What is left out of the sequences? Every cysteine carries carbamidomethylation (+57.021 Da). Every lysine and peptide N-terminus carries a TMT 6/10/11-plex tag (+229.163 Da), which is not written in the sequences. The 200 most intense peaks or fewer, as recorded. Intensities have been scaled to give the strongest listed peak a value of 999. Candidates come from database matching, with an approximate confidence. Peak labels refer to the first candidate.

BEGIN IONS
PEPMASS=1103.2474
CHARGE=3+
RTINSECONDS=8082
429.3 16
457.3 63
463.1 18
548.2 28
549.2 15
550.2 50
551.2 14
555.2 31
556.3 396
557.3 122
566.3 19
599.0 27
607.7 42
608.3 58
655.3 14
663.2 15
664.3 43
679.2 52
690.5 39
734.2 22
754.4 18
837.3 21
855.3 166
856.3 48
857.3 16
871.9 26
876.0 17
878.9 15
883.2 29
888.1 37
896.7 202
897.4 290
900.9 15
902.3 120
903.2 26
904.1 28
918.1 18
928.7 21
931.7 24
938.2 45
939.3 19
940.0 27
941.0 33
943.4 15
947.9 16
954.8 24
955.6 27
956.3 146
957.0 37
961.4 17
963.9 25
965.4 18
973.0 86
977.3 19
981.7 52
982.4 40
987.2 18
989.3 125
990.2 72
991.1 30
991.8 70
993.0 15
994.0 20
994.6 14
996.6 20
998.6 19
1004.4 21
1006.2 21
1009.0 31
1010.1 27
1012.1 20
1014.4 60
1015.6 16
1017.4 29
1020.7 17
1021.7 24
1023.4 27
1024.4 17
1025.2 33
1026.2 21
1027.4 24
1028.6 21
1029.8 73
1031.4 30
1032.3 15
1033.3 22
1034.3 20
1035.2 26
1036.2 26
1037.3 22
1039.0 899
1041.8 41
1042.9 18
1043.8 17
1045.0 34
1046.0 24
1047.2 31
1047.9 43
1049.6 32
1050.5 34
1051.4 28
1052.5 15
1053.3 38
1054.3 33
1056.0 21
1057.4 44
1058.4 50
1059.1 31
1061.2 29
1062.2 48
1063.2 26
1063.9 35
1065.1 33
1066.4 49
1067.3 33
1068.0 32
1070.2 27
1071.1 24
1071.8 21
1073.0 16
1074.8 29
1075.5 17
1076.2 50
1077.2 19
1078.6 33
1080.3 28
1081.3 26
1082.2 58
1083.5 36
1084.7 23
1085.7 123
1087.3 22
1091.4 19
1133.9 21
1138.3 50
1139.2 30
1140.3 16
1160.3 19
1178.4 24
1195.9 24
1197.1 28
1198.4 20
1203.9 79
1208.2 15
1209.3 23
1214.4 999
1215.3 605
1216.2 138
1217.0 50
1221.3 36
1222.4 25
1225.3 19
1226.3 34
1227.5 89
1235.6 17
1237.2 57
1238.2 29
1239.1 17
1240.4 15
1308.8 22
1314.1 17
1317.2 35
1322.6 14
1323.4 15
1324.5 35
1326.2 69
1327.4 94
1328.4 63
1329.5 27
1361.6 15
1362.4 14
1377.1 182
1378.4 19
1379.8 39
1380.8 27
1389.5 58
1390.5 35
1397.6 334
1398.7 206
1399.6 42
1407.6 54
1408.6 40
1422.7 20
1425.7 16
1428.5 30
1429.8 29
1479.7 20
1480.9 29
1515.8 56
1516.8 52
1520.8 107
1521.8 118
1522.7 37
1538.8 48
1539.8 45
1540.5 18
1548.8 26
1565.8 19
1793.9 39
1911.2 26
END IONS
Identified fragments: y7 at 734.2, y9 at 902.3, y10 at 989.3, y12 at 1214.4, y13 at 1327.4, y14 at 1428.5, y19^2 at 956.3, y22^2 at 1085.7, y24^2 at 1178.4, y25^2 at 1227.5, y28^2 at 1377.1, b3 at 556.3, b6 at 855.3, b12 at 1397.6, b16^2 at 897.4, b6-H2O at 837.3, b19-H2O^2 or b19-NH3^2 at 1039.0, b3 M+1 at 557.3, b6 M+1 at 856.3, y9 M+1 at 903.2, y10 M+1 at 990.2, y12 M+1 at 1215.3, y13 M+1 at 1328.4, b12 M+1 at 1398.7
Top candidate: NLVPTTPGESTAPAQVSTLPQSPAALSSSNR
How sure: 99%
Modifications: only the fixed ones
Chemical formula: C138[13C]4H236N39[15N]O50
Monoisotopic mass: 3306.7259 Da
Mass error: -1.7 ppm
Cleavages seen: 12 of 30
Order taken from the database: N1-V3, P4-T6, G8-E9, S10-A12, P13-V16, P20-Q21, P23-A24, A25-R31

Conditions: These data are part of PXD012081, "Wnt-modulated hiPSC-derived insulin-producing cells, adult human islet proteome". The sample under study is from Homo sapiens. Conditions of this sample: run type: fraction series; material: hiPSC-derived pancreatic endocrine cells and adult pancreatic islets (mixed in TMT pool); extract: basic pH reversed-phase peptide fraction. The digest was prepared with trypsin. MS instrument: Orbitrap Fusion | fragmentation: CID. Fragment masses are of low resolution, good to about 0.5 m/z.